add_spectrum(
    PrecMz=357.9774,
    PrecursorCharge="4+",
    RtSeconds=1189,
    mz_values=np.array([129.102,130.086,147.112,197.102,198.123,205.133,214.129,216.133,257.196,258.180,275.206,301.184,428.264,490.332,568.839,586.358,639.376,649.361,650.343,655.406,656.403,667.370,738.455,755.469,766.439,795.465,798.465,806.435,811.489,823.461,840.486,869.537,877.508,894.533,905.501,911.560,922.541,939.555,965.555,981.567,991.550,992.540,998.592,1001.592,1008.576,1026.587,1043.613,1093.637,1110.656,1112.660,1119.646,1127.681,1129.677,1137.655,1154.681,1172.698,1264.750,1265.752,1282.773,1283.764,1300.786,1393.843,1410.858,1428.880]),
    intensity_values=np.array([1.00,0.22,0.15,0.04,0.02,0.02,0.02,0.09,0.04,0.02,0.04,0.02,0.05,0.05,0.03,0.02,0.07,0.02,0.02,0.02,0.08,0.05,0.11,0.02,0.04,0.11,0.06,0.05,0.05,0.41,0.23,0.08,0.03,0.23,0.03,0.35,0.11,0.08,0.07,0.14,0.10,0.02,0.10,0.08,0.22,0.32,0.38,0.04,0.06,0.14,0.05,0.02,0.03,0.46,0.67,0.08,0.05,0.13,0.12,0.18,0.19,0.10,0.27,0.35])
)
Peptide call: GRRGRTVGVSKKK
Assignment confidence: 99%
Modified residues: none | Molecular formula: C59H113N25O16 | Calculated mass: 1427.8797 Da | Precursor mass error: +0.5 ppm | Intensity explained: 63% | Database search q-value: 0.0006 | From protein: Small ribosomal subunit protein uS13 (RPS18, Q3T0R1) | Position in protein: 140-152 | Species: Bos taurus
Fragment annotation: 129.102 = y1-18 | 130.086 = y1-17 | 147.112 = y1 | 197.102 = b2-17 | 198.123 = internal-SK-18 | 214.129 = b2 | 216.133 = internal-SK | 257.196 = y2-18 | 258.180 = y2-17 | 275.206 = y2 | 428.264 = b12^3 | 490.332 = y4 | 568.839 = b11-18^2 | 667.370 = b6-17 | 766.439 = b7-17 | 823.461 = b8-17 | 840.486 = b8 | 911.560 = a9 | 939.555 = b9 | 998.592 = a10 | 1008.576 = b10-18 | 1026.587 = b10 | 1137.655 = b11-17 | 1154.681 = b11 | 1265.752 = b12-17 | 1282.773 = b12 | 1428.880 = p

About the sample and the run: Species sampled: Bos taurus. The workflow contained no protease digestion step.